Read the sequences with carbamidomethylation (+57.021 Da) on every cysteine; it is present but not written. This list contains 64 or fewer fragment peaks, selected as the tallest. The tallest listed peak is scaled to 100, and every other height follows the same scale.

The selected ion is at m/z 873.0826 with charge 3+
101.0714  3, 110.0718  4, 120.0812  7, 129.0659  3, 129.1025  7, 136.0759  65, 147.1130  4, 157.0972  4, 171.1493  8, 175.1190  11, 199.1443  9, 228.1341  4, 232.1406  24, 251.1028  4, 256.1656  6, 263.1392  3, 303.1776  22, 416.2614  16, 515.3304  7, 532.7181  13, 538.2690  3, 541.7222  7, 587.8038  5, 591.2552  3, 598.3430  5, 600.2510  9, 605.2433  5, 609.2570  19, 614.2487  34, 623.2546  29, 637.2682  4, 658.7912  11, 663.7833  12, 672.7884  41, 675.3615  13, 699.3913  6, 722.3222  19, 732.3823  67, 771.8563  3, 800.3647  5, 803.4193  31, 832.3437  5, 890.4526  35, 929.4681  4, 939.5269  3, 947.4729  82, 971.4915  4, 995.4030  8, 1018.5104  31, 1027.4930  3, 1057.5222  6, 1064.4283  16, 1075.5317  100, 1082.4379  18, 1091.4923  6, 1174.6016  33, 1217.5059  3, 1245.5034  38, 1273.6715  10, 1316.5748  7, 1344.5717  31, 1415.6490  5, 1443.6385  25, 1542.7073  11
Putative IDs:
* AGSESRDEYSYVVVGAGSAGCVLAGR - 99%
Chemical formula: C109H173N33O40S | Calculated mass: 2616.2238 Da | Matched intensity: 91% | Protein match: Choline dehydrogenase, mitochondrial (CHDH, Q8NE62) | Taxon: Homo sapiens | Neutral mass: 2616.226 Da | Order not fixed by the main ion series: A1-G2, S3-E8
Fragment ions:
- y12, 1075.5317
- y10, 947.4729
- y7, 732.3823
- imm Y, 136.0759
- b12++, 672.7884
- b11, 1245.5034
- y9, 890.4526
- b11-H2O++, 614.2487
- y13, 1174.6016
- b12, 1344.5717
- y8, 803.4193
- y11, 1018.5104
- b11++, 623.2546
- b13, 1443.6385
- y2, 232.1406
- y3, 303.1776
- b13++, 722.3222
- b10, 1082.4379
- b10-H2O, 1064.4283
- y4, 416.2614
- b10-H2O++, 532.7181
- y6, 675.3615
- b12-H2O++, 663.7833
- b14, 1542.7073
- y1, 175.1190
- y14, 1273.6715
- internal VV, 199.1443
- b9, 995.4030
- internal VV-CO, 171.1493
- b10++, 541.7222
- internal VG-CO, 129.1025
- y5, 515.3304
- a12, 1316.5748
- y12-H2O, 1057.5222
- internal VVG, 256.1656
- b8, 832.3437
- y13++, 587.8038
- a13, 1415.6490
- b15++, 800.3647
- y10-H2O, 929.4681
- internal YS, 251.1028
- internal VG, 157.0972
- internal VGA, 228.1341
- y12++, 538.2690
- internal YV, 263.1392
- b2, 129.0659
- a11, 1217.5059
- a2, 101.0714
- b14++, 771.8563

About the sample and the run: Derived from Homo sapiens. The sample: material: kidney tissue; method: LC-MS/MS, Q Exactive HF. MS2 fragmentation method: HCD.